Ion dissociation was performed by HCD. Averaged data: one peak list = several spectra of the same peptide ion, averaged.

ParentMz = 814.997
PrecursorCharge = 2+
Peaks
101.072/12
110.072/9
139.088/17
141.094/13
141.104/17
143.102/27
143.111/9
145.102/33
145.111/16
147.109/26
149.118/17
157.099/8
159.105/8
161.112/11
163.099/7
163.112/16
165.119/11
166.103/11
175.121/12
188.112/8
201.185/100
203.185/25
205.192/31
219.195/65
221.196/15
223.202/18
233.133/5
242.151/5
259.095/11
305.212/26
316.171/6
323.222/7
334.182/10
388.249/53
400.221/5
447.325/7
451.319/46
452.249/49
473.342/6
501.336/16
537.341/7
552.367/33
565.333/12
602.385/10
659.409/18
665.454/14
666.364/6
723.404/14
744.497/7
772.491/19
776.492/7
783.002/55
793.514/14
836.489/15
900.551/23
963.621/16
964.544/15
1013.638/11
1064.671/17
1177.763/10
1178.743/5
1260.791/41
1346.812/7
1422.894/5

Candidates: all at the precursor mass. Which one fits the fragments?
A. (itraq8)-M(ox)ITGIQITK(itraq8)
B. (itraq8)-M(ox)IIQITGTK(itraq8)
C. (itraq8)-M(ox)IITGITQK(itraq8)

The answer is (itraq8)-M(ox)ITGIQITK(itraq8), option A. Per candidate, the matched b and y ions number 12 for A, 6 for B and 7 for C.

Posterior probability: 99%
Peak labels: Imm-Q = 101.072, cleaved tag = 305.212, y4-H2O^2 = 388.249, TGIQ internal = 400.221, y1 = 451.319, b1 = 452.249, b2-CH4SO = 501.336, a2 = 537.341, y2 = 552.367, b2 = 565.333, b3-CH4SO = 602.385, b4-CH4SO = 659.409, y3 = 665.454, b4 = 723.404, b5-CH4SO = 772.491, y4-NH3 = 776.492, p-CH4SO^2 = 783.002, y4 = 793.514, b5 = 836.489, b6-CH4SO = 900.551, y6 = 963.621, b6 = 964.544, b7-CH4SO = 1013.638, y7 = 1064.671, y8 = 1177.763